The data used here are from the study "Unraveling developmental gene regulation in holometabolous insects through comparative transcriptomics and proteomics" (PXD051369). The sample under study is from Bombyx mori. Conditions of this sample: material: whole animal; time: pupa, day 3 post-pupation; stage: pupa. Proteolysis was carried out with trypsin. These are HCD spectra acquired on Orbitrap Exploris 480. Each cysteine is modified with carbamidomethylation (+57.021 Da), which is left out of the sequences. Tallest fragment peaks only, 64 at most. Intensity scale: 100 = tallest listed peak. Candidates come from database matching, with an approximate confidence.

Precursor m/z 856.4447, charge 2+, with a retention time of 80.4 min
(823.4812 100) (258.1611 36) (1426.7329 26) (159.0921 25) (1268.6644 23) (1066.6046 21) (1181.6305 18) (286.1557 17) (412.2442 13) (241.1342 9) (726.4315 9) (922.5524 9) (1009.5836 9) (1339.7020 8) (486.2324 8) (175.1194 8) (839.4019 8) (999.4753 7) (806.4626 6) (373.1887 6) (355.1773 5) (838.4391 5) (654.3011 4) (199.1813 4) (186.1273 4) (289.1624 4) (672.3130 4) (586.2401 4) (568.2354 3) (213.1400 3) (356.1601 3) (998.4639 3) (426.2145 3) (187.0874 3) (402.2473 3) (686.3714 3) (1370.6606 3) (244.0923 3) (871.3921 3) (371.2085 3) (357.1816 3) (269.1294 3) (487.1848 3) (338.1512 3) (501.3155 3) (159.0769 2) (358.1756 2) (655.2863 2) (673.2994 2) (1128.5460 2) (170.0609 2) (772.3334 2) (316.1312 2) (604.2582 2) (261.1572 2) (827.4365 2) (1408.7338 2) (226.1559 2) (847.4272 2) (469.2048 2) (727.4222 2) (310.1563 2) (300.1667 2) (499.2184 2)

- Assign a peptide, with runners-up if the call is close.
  {"WVSASN[Deamidated]GSVPPGAVLGGR": "99%"}

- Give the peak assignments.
  159.08 [int SA], 159.09 [imm(W)], 175.12 [y1], 258.16 [a2], 286.16 [b2], 289.16 [y3], 355.18 [b3-H2O], 373.19 [b3], 402.25 [y4], 412.24 [y9(2+)], 426.21 [b4-H2O], 501.32 [y5], 726.43 [y8], 772.33 [b8-H2O], 823.48 [y9], 871.39 [b9-H2O], 922.55 [y10], 1009.58 [y11], 1066.60 [y12], 1181.63 [y13], 1268.66 [y14], 1339.70 [y15], 1408.73 [y16-H2O], 1426.73 [y16]

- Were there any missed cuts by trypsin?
  Count: 0.

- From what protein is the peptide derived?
  Farnesoic acid O-methyltransferase (101739569, A0A8R1WEW3), residues 180 to 197.

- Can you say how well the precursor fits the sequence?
  The theoretical value, m/z 856.4417, yields a relative error of +3.5 ppm.